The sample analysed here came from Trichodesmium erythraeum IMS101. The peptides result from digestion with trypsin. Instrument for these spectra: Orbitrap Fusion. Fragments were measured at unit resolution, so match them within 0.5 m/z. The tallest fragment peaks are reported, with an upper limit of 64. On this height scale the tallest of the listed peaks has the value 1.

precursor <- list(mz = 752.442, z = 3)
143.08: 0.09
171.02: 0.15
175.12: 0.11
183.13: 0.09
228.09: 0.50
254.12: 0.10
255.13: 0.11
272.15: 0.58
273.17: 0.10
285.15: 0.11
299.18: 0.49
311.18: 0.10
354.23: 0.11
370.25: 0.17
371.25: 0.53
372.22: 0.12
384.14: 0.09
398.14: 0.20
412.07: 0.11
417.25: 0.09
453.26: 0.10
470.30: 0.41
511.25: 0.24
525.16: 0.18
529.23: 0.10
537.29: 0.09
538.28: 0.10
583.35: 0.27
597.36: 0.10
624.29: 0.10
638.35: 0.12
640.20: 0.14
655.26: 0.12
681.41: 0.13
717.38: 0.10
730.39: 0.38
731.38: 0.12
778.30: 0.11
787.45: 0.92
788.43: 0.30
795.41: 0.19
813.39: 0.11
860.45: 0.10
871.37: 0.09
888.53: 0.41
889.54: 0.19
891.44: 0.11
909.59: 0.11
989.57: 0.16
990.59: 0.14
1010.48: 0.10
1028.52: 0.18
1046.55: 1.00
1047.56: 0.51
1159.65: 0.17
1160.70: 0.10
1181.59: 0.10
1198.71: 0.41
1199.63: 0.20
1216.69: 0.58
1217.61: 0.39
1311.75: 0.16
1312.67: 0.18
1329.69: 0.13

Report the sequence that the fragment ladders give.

From precursor m/z 752.442 and charge 3+, the neutral mass comes to 2254.304 Da.

The y ions, taken from the C-terminus, build up from water plus a proton (19.018):
y1 175.12: +156.10 = R
y2 272.15: +97.03 = P
y3 371.25: +99.10 = V
y4 470.30: +99.05 = V
y5 583.35: +113.05 = L/I
y6 730.39: +147.04 = F
y7 787.45: +57.06 = G
y8 888.53: +101.08 = T
y9 989.57: +101.04 = T
y10 1046.55: +56.98 = G
y11 1159.65: +113.10 = L/I
y12 1216.69: +57.04 = G
y13 1329.69: +113.00 = L/I
Spacing between the final y ion and MH+: 925.62 = a gap (residues unknown)

The b series goes from the N-terminus, and its starting value is a proton (1.007):
b2 228.09: +227.08 = a gap that could be A + R, or K/Q + V, or L/I + N
b3 299.18: +71.09 = A
b4 398.14: +98.96 = V
b ion 655.26: +257.12 = a gap that could be A + W, or C(+57.02) + P, or E + K/Q, or R + T
b ion 813.39: +158.13 = a gap that could be A + S, or G + T

The complement of y 1329.69 lies 113.24 from b 813.39: L/I

Sequence with mass gaps: {227.08}AV{257.12}{158.13}LLGLGTTGFLVVPR. L = Leu or Ile.

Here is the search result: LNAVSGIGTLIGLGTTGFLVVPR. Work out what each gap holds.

227.08 Da is LN, whose residues add up to 227.127.
257.12 Da is SGI, whose residues add up to 257.138.
158.13 Da is GT, whose residues add up to 158.069.
Peptide mass: 2254.305 Da (calculated).

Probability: 0.99
Marked peaks:
- 175.12: y1
- 228.09: b2
- 254.12: y2-H2O
- 255.13: y2-NH3
- 272.15: y2
- 299.18: b3
- 354.23: y3-NH3
- 370.25: a4
- 371.25: y3
- 372.22: y3 M+1
- 398.14: b4
- 453.26: y4-NH3
- 470.30: y4
- 511.25: b11-H2O^2
- 583.35: y5
- 638.35: b7-NH3
- 655.26: b7
- 730.39: y6
- 731.38: y6 M+1
- 787.45: y7
- 788.43: y7 M+1
- 795.41: b9-H2O
- 813.39: b9
- 888.53: y8
- 889.54: y8 M+1
- 989.57: y9
- 1028.52: y10-H2O
- 1046.55: y10
- 1047.56: y10 M+1
- 1159.65: y11
- 1160.70: y11 M+1
- 1216.69: y12
- 1217.61: y12 M+1
- 1311.75: y13-H2O
- 1329.69: y13